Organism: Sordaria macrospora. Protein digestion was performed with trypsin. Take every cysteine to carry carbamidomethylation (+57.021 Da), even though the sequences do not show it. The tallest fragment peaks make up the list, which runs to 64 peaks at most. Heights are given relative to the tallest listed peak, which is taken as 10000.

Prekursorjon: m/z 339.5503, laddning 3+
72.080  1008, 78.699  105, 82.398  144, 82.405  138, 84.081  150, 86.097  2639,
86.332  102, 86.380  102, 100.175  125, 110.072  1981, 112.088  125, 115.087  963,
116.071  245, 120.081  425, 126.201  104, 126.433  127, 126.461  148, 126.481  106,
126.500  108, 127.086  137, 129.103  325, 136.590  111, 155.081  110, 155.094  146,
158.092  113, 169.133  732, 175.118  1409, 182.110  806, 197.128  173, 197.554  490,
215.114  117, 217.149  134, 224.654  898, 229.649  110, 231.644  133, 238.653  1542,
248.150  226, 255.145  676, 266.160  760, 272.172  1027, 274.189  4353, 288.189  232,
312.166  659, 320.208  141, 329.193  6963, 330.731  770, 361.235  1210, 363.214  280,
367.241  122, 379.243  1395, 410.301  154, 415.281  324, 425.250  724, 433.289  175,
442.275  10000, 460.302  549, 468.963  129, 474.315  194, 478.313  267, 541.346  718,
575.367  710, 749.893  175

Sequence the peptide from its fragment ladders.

The precursor ion (m/z 339.5503, charge 3+) has a neutral mass of 1015.629 Da.

For the y series, read from the C-terminus and start from water plus a proton (19.018):
y1 175.118: +156.100 = R
y2 272.172: +97.054 = P
y3 329.193: +57.021 = G
y4 442.275: +113.082 = L/I
y5 541.346: +99.071 = V
The gap from the last y ion to the whole peptide (MH+) is 475.29, which corresponds to a gap, left open

In the b series, reading runs from the N-terminus and begins at a proton (1.007):
b2 266.160: +265.153 = a gap that could be H + K
b3 379.243: +113.083 = L/I
b5 575.367: +196.124 = a gap that could be P + V

b 379.243 plus y 541.346 differs from the neutral mass plus two protons by 97.05 = P

Combined: (265.153 Da)LPVLGPR. These steps give only the mass of each gap. I and L are not distinguished.

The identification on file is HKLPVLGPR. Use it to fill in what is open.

HK weighs 265.154, for the gap of 265.153.
The peptide's calculated mass is 1015.629 Da.

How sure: firm
Fragment assignments: 72.080 = imm V, 84.081 = imm K-NH3, 86.097 = imm L/I, 110.072 = imm H, 112.088 = imm R-NH3, 127.086 = internal GP-CO, 136.590 = y2^2, 155.081 = internal GP, 158.092 = y1-NH3, 169.133 = internal PV-CO, 175.118 = y1, 197.128 = internal PV, 229.649 = b4-H2O^2, 238.653 = b4^2, 248.150 = b2-H2O, 255.145 = y2-NH3, 266.160 = b2, 272.172 = y2, 288.189 = b5^2, 312.166 = y3-NH3, 329.193 = y3, 361.235 = b3-H2O, 379.243 = b3, 425.250 = y4-NH3, 442.275 = y4, 541.346 = y5, 575.367 = b5